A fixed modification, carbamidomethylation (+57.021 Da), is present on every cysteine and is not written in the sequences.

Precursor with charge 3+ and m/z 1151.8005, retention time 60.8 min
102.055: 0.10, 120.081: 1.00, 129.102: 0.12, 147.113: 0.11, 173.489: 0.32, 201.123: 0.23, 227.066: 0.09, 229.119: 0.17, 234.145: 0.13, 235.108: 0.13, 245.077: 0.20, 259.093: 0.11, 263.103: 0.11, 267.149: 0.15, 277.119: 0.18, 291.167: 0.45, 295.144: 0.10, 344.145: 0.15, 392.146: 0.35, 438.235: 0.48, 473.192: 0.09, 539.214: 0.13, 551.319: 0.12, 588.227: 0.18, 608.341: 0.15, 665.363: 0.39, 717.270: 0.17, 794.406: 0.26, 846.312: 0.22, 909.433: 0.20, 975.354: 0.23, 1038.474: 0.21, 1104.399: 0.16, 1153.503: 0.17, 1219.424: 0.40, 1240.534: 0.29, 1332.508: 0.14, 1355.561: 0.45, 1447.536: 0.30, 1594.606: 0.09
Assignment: KDDNDEEEEDIDFFEDIDSDEDEGGLFGSK (confidence 0.99)
Modified residues: none | Elemental formula: C144H205N33O66 | Theoretical neutral mass: 3452.3699 Da | Precursor mass error: +2.8 ppm | Bonds covered: 22 of 29 | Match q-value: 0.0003 | Species: Homo sapiens | Measured neutral mass: 3452.380 Da | Order not fixed by the main ion series: K1-D5, F14-I17
Fragment ions: 102.055 [imm(E)]; 120.081 [imm(F)]; 129.102 [y1-H2O]; 147.113 [y1]; 201.123 [int(DI-CO)]; 227.066 [int(DE-H2O)]; 229.119 [int(DI)]; 234.145 [y2]; 235.108 [int(DF-CO)]; 245.077 [int(DE)]; 259.093 [int(EE)]; 263.103 [int(DF)]; 267.149 [int(FF-CO)]; 277.119 [int(FE)]; 291.167 [y3]; 295.144 [int(FF)]; 344.145 [int(DID)]; 392.146 [int(FED)]; 438.235 [y4]; 473.192 [int(EDID)]; 539.214 [int(DFFE)]; 551.319 [y5]; 588.227 [b5]; 608.341 [y6]; 665.363 [y7]; 717.270 [b6]; 794.406 [y8]; 846.312 [b7]; 909.433 [y9]; 975.354 [b8]; 1038.474 [y10]; 1104.399 [b9]; 1153.503 [y11]; 1219.424 [b10]; 1240.534 [y12]; 1332.508 [b11]; 1355.561 [y13]; 1447.536 [b12]; 1594.606 [b13]

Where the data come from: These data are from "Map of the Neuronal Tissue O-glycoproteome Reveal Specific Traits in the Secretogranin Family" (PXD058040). The sample was taken from Homo sapiens. Recorded for this sample: strain: SH-SY5Y; material: conditioned culture medium (secretome); genotype: wild type; medium: serum-free RPMI. Protein digestion was performed with trypsin. Spectra were recorded on Orbitrap Fusion using HCD fragmentation.